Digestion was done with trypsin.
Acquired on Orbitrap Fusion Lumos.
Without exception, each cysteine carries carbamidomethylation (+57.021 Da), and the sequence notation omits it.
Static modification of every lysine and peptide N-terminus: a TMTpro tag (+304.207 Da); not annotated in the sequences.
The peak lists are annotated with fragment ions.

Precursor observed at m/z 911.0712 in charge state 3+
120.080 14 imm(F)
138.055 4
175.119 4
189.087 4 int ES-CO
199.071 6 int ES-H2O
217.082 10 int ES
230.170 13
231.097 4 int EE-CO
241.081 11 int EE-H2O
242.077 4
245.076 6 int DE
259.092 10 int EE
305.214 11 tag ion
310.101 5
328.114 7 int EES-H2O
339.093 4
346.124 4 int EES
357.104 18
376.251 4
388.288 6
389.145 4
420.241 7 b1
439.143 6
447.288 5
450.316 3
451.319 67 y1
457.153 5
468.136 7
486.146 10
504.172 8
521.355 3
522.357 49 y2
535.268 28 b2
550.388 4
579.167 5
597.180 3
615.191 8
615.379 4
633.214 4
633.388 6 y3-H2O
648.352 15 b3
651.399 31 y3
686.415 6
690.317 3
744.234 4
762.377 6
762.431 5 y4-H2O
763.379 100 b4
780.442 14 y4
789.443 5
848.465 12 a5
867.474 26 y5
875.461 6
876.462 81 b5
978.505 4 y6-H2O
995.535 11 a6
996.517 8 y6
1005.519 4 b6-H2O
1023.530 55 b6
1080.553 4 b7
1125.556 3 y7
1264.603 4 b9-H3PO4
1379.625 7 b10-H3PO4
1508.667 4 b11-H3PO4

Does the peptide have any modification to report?
Yes (phosphorylation on S8).

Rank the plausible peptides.
DDIDLFGS(ph)DDEEESEEAK
ID confidence: 0.99